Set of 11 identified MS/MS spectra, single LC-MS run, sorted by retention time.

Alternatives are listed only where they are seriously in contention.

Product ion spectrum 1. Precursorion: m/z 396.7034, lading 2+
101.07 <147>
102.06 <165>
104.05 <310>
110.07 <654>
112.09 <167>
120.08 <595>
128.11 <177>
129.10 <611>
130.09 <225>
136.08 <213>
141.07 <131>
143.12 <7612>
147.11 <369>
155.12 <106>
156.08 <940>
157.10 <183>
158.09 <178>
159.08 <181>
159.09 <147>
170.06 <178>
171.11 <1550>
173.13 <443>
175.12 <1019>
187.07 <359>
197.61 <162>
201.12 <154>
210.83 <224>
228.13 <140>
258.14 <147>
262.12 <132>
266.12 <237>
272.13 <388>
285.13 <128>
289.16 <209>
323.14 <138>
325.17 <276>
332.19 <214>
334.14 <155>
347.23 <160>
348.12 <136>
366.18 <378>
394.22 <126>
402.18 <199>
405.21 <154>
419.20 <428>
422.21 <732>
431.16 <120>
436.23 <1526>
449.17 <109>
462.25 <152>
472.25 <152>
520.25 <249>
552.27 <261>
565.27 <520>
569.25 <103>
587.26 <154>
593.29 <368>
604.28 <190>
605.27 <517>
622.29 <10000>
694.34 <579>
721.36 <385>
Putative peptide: AVGEFNR
Confidence in the match: near certain
Molecular formula: C34H53N11O11 | Monoisotopic mass: 791.3926 Da | Matched intensity: 73% | Backbone bonds with an ion: 6 of 6
Annotated peaks: 622.29 = y5; 143.12 = a2; 171.11 = b2; 436.23 = y3; 175.12 = y1; 129.10 = int VG-CO; 120.08 = imm. F; 565.27 = y4; 605.27 = y5-NH3; 419.20 = y3-NH3; 272.13 = y2-NH3; 721.36 = y6; 187.07 = int GE; 289.16 = y2; 604.28 = y5-H2O; 157.10 = int VG; 159.08 = int GE-CO; 158.09 = y1-NH3; 112.09 = imm. R-NH3; 102.06 = imm. E; 334.14 = int GEF; 228.13 = b3; 262.12 = int FN

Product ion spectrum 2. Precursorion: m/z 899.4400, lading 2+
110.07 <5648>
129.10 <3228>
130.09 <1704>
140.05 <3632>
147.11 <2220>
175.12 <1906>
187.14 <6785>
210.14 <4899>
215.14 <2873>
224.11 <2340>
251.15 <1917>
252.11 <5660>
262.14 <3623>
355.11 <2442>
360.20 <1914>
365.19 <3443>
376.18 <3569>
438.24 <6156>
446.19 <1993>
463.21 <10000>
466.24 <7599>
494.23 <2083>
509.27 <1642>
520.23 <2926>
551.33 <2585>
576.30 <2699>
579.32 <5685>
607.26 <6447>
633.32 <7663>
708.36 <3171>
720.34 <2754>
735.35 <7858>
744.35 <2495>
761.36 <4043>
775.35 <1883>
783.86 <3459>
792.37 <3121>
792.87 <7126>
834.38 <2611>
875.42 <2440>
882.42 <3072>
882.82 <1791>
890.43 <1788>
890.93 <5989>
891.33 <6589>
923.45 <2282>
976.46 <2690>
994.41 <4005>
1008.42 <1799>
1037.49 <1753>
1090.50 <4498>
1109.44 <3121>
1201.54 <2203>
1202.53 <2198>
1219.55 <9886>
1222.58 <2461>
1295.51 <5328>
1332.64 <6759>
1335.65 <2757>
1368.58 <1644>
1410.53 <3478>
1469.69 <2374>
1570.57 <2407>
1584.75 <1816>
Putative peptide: TINHLENTNQGLSNDK
Confidence in the match: near certain
Molecular formula: C73H120N24O29 | Monoisotopic mass: 1796.8653 Da | Matched intensity: 66% | Backbone bonds with an ion: 14 of 15
Annotated peaks: 463.21 = y4; 1219.55 = y11; 735.35 = y13 2+; 633.32 = y6; 466.24 = b4; 187.14 = a2; 1332.64 = y12; 438.24 = a4; 890.93 = prec-NH3 2+; 579.32 = b5; 252.11 = int NH; 110.07 = imm. H; 1090.50 = y10; 262.14 = y2; 376.18 = y3; 783.86 = y14-NH3 2+; 365.19 = int INH; 129.10 = y1-H2O; 708.36 = b6; 792.37 = y14 2+; 215.14 = b2; 576.30 = y5; 976.46 = y9; 551.33 = a5; 744.35 = y7-NH3; 1222.58 = b11; 875.42 = y8; 1469.69 = y13; 224.11 = int NH-CO; 923.45 = b8; 147.11 = y1; 1201.54 = y11-H2O; 1202.53 = y11-NH3; 494.23 = int NHLE; 446.19 = y4-NH3; 251.15 = int HL; 890.43 = prec-H2O 2+; 1037.49 = b9; 130.09 = y1-NH3

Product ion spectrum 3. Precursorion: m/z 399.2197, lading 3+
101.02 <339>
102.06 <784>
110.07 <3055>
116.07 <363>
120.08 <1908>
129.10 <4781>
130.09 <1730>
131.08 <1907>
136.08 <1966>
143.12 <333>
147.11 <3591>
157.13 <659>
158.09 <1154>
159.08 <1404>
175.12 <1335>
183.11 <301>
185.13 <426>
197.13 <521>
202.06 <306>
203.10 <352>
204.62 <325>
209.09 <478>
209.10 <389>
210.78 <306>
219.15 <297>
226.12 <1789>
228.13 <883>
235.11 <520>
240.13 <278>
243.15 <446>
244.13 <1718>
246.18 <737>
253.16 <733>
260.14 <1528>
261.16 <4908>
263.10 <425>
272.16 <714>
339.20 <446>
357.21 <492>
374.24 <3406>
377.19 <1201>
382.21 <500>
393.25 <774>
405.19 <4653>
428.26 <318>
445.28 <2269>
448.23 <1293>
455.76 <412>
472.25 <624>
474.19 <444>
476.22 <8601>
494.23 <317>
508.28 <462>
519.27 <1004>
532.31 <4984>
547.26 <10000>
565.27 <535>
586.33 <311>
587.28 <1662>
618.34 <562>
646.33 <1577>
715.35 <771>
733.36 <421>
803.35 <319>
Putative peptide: EGVHAAVSALNK
Confidence in the match: near certain
Molecular formula: C51H86N16O17 | Monoisotopic mass: 1194.6357 Da | Matched intensity: 71% | Backbone bonds with an ion: 8 of 11
Annotated peaks: 547.26 = b6-H2O; 476.22 = b5-H2O; 532.31 = y5; 261.16 = y2; 129.10 = y1-H2O; 405.19 = b4-H2O; 147.11 = y1; 374.24 = y3; 110.07 = imm. H; 445.28 = y4; 131.08 = y2 2+; 130.09 = y1-NH3; 244.13 = y2-NH3; 646.33 = b7-H2O; 159.08 = a2; 228.13 = int LN; 102.06 = a1; 272.16 = int SAL; 157.13 = int AL-CO; 565.27 = b6; 357.21 = y3-NH3; 243.15 = y2-H2O; 185.13 = int AL; 733.36 = b8-H2O; 455.76 = y9 2+; 209.10 = int HA; 203.10 = b4-H2O 2+; 494.23 = b5
Probably co-isolated: IRSDDTDFVK, 3+, precursor 399.20. Ions: 246.18 = y2; 393.25 = y3; 472.25 = b4; 508.28 = y4; 587.28 = b5; 803.35 = b7

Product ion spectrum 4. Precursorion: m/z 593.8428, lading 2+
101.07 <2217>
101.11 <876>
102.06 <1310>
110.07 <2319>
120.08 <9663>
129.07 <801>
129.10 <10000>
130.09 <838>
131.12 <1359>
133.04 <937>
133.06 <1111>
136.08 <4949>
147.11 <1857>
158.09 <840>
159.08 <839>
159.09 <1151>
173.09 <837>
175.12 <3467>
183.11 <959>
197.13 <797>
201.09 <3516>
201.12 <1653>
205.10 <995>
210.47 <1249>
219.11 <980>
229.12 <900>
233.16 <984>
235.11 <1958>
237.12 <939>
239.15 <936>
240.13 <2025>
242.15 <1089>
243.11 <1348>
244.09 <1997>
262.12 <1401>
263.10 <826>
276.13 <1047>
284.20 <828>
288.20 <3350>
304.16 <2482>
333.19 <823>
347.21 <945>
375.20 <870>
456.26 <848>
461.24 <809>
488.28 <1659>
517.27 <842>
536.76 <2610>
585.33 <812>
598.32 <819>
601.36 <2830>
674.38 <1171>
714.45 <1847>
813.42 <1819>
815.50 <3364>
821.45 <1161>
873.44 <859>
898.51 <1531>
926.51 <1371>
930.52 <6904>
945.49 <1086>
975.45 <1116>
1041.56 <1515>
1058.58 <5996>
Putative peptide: KQDTIIAELR
Confidence in the match: near certain
Molecular formula: C51H91N15O17 | Monoisotopic mass: 1185.6717 Da | Matched intensity: 33% | Backbone bonds with an ion: 8 of 9
Annotated peaks: 930.52 = y8; 1058.58 = y9; 175.12 = y1; 815.50 = y7; 288.20 = y2; 601.36 = y5; 101.07 = imm. Q; 240.13 = b2-NH3; 714.45 = y6; 488.28 = y4; 1041.56 = y9-NH3; 102.06 = imm. E; 239.15 = b2-H2O; 101.11 = a1; 158.09 = y1-NH3; 585.33 = prec-NH3 2+

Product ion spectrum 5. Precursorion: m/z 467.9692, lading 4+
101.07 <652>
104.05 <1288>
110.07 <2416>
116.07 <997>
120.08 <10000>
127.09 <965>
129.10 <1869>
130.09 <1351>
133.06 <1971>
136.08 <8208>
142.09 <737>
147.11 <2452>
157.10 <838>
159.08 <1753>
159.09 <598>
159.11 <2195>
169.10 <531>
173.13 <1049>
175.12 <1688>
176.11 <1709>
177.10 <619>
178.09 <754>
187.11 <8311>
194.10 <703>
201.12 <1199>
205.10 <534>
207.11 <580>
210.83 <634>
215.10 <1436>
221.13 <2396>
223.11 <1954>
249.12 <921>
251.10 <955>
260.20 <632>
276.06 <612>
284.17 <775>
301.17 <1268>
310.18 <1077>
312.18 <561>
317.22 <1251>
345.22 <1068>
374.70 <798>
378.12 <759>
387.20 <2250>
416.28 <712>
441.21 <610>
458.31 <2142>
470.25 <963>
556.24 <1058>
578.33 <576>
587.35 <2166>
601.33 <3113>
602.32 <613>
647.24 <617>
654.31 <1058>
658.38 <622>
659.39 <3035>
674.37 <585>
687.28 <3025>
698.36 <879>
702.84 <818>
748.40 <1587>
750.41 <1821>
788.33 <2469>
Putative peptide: DVYSPSNDGHVLDWHK
Confidence in the match: very likely
Molecular formula: C83H117N23O27 | Monoisotopic mass: 1867.8489 Da | Matched intensity: 30% | Backbone bonds with an ion: 7 of 15
Annotated peaks: 187.11 = a2; 136.08 = imm. Y; 147.11 = y1; 110.07 = imm. H; 129.10 = y1-H2O; 215.10 = b2; 130.09 = y1-NH3; 654.31 = y11 2+; 470.25 = y3; 698.36 = y5; 702.84 = y12 2+; 284.17 = y2; 159.09 = imm. W

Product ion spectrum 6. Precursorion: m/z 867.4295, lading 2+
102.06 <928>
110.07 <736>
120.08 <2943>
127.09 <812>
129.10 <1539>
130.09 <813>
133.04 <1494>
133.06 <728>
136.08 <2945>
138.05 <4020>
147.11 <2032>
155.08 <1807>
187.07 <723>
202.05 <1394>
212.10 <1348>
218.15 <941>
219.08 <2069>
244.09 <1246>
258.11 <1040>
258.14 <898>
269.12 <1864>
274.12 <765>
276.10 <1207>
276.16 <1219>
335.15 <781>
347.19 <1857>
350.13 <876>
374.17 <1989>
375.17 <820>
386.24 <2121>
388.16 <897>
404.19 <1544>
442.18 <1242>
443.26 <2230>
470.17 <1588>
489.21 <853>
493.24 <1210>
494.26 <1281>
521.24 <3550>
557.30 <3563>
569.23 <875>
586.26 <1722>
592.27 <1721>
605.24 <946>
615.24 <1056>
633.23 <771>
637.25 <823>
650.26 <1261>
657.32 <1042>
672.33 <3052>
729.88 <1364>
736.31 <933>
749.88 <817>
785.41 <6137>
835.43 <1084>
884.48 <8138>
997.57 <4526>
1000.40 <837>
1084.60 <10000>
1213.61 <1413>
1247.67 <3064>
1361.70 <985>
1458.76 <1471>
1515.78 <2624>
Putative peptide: AM[Oxidation]GPNYSIVLDNGPAAK
Confidence in the match: near certain
Molecular formula: C75H120N20O25S | Monoisotopic mass: 1732.8454 Da | Matched intensity: 62% | Backbone bonds with an ion: 14 of 16
Annotated peaks: 1084.60 = y11; 884.48 = y9; 785.41 = y8; 997.57 = y10; 557.30 = y6; 1247.67 = y12; 672.33 = y7; 136.08 = imm. Y; 1515.78 = y15; 443.26 = y5; 386.24 = y4; 219.08 = b2; 147.11 = y1; 269.12 = int GPN; 155.08 = b2-CH4SO; 586.26 = b6-CH4SO; 470.17 = b5-NH3; 129.10 = y1-H2O; 1458.76 = y14; 729.88 = y14 2+; 212.10 = b3-CH4SO; 650.26 = b6; 276.10 = b3; 835.43 = prec-CH4SO 2+; 1361.70 = y13; 218.15 = y2; 375.17 = int PNY; 749.88 = y15-NH3 2+; 130.09 = y1-NH3; 633.23 = b6-NH3

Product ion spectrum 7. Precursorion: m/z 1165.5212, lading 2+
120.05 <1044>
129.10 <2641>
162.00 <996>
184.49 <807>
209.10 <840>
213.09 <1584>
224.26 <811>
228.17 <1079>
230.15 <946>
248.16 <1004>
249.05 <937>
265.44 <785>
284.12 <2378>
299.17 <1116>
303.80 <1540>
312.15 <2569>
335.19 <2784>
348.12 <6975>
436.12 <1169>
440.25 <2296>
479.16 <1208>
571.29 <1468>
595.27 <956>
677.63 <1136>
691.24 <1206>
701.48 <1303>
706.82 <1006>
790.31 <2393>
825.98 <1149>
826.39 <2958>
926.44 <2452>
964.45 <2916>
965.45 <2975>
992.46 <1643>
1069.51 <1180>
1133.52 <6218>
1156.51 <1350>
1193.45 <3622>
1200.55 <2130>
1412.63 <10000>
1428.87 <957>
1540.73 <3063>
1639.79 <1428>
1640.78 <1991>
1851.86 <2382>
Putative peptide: AEM[Oxidation]MPDVKPDMSGVTQFDSTK
Confidence in the match: near certain
Molecular formula: C97H156N24O36S3 | Monoisotopic mass: 2329.0276 Da | Matched intensity: 73% | Backbone bonds with an ion: 10 of 20
Annotated peaks: 1412.63 = y13; 348.12 = b3; 1133.52 = prec-CH4SO 2+; 1540.73 = y14; 965.45 = y9-NH3; 826.39 = y7; 335.19 = y3; 129.10 = y1-H2O; 312.15 = int PDV; 926.44 = y17 2+; 790.31 = b7; 1851.86 = y17; 284.12 = b3-CH4SO; 440.25 = int PDVK; 1200.55 = y11; 1640.78 = y15 isotope; 213.09 = int PD; 1639.79 = y15; 1156.51 = prec-H2O 2+; 479.16 = b4; 691.24 = b6; 1069.51 = y10; 228.17 = int VK; 706.82 = y13 2+; 248.16 = y2; 230.15 = y2-H2O

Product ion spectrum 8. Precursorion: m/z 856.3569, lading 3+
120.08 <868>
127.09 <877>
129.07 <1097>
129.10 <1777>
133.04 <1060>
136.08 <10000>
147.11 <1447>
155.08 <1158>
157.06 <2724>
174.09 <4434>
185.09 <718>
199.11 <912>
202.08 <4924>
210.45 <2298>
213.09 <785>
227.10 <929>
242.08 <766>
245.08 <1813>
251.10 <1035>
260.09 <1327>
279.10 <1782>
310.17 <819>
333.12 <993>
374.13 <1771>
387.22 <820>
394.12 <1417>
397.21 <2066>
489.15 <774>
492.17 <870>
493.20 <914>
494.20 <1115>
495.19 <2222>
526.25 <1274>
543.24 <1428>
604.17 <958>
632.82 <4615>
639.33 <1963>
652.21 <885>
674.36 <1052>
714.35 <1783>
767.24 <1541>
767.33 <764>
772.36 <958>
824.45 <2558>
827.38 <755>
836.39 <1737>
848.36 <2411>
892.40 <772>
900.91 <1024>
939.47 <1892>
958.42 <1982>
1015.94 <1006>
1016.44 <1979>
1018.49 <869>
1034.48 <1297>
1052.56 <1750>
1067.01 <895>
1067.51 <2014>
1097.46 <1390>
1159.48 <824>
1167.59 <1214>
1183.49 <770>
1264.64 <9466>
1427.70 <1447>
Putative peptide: NSGDYDDEEDYPDLDGKLESYK
Confidence in the match: near certain
Molecular formula: C109H155N25O47 | Monoisotopic mass: 2566.0507 Da | Matched intensity: 72% | Backbone bonds with an ion: 17 of 21
Annotated peaks: 136.08 = imm. Y; 1264.64 = y11; 202.08 = b2; 632.82 = y11 2+; 174.09 = a2; 824.45 = y7; 397.21 = y3; 958.42 = y16 2+; 1016.44 = y17 2+ isotope; 639.33 = y5; 939.47 = y8; 245.08 = int DE; 714.35 = y12 2+; 279.10 = int DY; 129.10 = y1-H2O; 374.13 = b4; 1052.56 = y9; 836.39 = y14 2+; 767.24 = b7; 147.11 = y1; 1427.70 = y12; 394.12 = int DYD; 1097.46 = y18 2+; 260.09 = int SGD; 526.25 = y4; 1167.59 = y10; 251.10 = int SY; 900.91 = y15 2+; 1015.94 = y17 2+; 199.11 = y3 2+; 652.21 = b6; 310.17 = y2; 213.09 = int PD; 489.15 = int DDEE; 892.40 = y15-NH3 2+; 1183.49 = y20 2+; 242.08 = b3-NH3; 827.38 = y14-H2O 2+; 185.09 = int PD-CO

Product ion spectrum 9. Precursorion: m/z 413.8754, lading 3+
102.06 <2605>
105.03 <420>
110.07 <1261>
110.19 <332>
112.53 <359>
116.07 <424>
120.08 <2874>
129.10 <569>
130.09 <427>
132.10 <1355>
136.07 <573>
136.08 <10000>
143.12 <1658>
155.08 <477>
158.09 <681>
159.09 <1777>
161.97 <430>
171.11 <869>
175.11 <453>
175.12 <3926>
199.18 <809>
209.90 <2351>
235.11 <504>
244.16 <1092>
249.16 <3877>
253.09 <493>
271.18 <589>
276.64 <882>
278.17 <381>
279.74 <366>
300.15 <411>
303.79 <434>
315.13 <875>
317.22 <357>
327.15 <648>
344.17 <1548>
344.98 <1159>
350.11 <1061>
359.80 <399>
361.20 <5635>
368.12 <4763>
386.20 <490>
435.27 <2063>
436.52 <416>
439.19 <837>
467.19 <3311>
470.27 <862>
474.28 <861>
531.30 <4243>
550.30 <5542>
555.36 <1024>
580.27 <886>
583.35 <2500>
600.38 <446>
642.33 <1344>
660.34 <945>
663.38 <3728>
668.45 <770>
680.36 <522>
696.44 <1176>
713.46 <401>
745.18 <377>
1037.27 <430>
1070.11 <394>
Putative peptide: DDHVLEGLWR
Confidence in the match: near certain
Molecular formula: C55H82N16O17 | Monoisotopic mass: 1238.6044 Da | Matched intensity: 39% | Backbone bonds with an ion: 7 of 9
Annotated peaks: 361.20 = y2; 368.12 = b3; 531.30 = y4; 175.12 = y1; 467.19 = b4; 102.06 = imm. E; 159.09 = imm. W; 344.17 = y2-NH3; 642.33 = y5-H2O; 110.07 = imm. H; 350.11 = b3-H2O; 660.34 = y5; 580.27 = b5; 474.28 = y3; 439.19 = a4; 158.09 = y1-NH3; 300.15 = int LEG

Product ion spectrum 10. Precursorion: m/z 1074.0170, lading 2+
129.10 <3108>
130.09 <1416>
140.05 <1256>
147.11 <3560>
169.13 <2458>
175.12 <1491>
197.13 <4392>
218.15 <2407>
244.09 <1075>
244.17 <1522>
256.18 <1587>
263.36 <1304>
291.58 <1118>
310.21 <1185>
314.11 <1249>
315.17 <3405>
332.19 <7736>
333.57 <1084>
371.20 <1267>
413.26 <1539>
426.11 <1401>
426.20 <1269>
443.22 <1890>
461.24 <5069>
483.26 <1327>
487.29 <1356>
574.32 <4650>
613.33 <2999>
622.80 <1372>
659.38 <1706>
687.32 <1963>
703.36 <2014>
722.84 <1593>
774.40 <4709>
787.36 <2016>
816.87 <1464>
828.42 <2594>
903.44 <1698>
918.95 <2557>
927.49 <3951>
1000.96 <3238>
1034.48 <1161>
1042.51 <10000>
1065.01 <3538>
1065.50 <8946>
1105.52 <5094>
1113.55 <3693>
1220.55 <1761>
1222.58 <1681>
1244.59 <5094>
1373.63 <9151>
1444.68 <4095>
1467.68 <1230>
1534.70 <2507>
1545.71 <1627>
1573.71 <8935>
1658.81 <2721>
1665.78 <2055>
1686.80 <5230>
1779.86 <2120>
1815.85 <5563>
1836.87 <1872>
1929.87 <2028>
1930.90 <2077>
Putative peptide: VRDLESQVDAMEAELENAK
Confidence in the match: near certain
Molecular formula: C88H147N25O35S | Monoisotopic mass: 2146.0212 Da | Matched intensity: 78% | Backbone bonds with an ion: 15 of 18
Annotated peaks: 1042.51 = b9; 1373.63 = b12; 1065.50 = prec-NH3 2+; 1573.71 = b14; 332.19 = y3; 1815.85 = b16; 1686.80 = b15; 1105.52 = y10; 1244.59 = b11; 461.24 = y4; 774.40 = y7; 574.32 = y5; 1444.68 = b13; 927.49 = b8; 1113.55 = b10; 147.11 = y1; 1065.01 = prec-H2O 2+; 315.17 = y3-NH3; 1000.96 = b18 2+; 129.10 = y1-H2O; 613.33 = b5; 1658.81 = a15; 828.42 = b7; 1534.70 = y14; 218.15 = y2; 1929.87 = b17; 787.36 = b14 2+; 703.36 = y6; 687.32 = b12 2+; 443.22 = y4-H2O; 1220.55 = y11; 903.44 = y8; 1545.71 = a14; 722.84 = b13 2+; 256.18 = b2; 130.09 = y1-NH3; 622.80 = b11 2+; 371.20 = b3; 1034.48 = y9; 244.09 = int EN

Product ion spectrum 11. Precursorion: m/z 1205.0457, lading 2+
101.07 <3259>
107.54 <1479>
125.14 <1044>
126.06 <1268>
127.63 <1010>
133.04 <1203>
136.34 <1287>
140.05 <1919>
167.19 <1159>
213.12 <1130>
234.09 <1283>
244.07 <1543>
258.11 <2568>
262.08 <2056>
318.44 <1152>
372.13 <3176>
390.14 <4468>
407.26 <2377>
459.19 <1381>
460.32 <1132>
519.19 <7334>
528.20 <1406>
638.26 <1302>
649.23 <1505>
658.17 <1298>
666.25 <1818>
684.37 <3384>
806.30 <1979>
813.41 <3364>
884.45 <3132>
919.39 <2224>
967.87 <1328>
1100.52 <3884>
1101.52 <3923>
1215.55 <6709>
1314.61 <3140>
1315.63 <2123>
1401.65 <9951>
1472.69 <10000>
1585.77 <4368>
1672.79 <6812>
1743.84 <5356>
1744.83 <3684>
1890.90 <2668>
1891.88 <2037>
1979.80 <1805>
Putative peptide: C[Carbamidomethyl]TQEFASLASVDSEAENYFIK
Confidence in the match: near certain
Molecular formula: C105H157N25O38S | Monoisotopic mass: 2408.0842 Da | Matched intensity: 79% | Backbone bonds with an ion: 15 of 20
Annotated peaks: 1472.69 = y13; 1401.65 = y12; 519.19 = b4; 1672.79 = y15; 1215.55 = y10; 1743.84 = y16; 390.14 = b3; 1585.77 = y14; 1101.52 = y9 isotope; 1100.52 = y9; 684.37 = y5; 813.41 = y6; 101.07 = imm. Q; 372.13 = b3-H2O; 1314.61 = y11; 884.45 = y7; 1890.90 = y17; 258.11 = int QE; 407.26 = y3; 919.39 = b8-H2O; 262.08 = b2; 806.30 = b7-H2O; 666.25 = b5; 244.07 = b2-H2O; 649.23 = b5-NH3; 638.26 = a5; 234.09 = a2; 133.04 = a1

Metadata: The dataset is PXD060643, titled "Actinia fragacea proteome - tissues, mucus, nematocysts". Sample organism: Actinia fragacea. Recorded for this sample: extract: SDT buffer protein extract, trypsin digest. Digest: trypsin. Mass spectrometer: Q Exactive HF.